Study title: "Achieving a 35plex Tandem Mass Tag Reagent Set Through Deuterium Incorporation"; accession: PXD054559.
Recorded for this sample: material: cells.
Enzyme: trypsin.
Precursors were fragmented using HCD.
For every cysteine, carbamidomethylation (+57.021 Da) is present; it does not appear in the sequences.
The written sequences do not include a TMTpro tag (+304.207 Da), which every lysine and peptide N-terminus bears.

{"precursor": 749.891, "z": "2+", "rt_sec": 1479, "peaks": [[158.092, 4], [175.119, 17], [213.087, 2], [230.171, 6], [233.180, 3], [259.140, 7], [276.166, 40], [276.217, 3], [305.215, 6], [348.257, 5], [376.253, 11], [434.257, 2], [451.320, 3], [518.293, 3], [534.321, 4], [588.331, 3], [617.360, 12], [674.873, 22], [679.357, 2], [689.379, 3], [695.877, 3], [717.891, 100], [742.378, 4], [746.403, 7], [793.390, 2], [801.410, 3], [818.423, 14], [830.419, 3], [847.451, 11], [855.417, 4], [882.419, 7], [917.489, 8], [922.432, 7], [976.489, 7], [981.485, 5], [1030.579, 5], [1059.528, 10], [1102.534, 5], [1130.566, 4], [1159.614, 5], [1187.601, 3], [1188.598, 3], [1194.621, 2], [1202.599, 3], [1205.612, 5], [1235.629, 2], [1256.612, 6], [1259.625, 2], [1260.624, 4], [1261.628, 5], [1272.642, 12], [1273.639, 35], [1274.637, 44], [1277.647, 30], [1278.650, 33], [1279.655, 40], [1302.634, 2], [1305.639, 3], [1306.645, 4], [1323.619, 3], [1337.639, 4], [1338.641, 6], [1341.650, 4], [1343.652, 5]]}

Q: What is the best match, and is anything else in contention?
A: AM[+15.9949]ETEVLETR (0.99)

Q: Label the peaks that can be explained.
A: 717.891 [precursor-CH4SO²⁺]; 276.166 [y2]; 175.119 [y1]; 818.423 [b5-CH4SO]; 617.360 [y5]; 376.253 [b1]; 847.451 [y7]; 1059.528 [y9-CH4SO]; 917.489 [b6-CH4SO]; 976.489 [y8]; 746.403 [y6]; 259.140 [y2-NH3]; 882.419 [b5]; 305.215 [tag ion]; 348.257 [a1]; 1159.614 [b8-CH4SO]; 981.485 [b6]; 1030.579 [b7-CH4SO]; 1205.612 [b8-H2O]; 158.092 [y1-NH3]; 1306.645 [b9-H2O]; 588.331 [b3-CH4SO]; 518.293 [y4]; 689.379 [b4-CH4SO]; 830.419 [y7-NH3]

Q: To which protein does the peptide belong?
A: Cleavage stimulation factor subunit 2 tau variant (CSTF2T, Q9H0L4), residues 422 to 431.

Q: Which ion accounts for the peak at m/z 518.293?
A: Ion: y4. m/z: 518.293. Corresponds to the last 4 residues (LETR), charge 1+.

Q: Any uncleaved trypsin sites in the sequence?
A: Count: 0.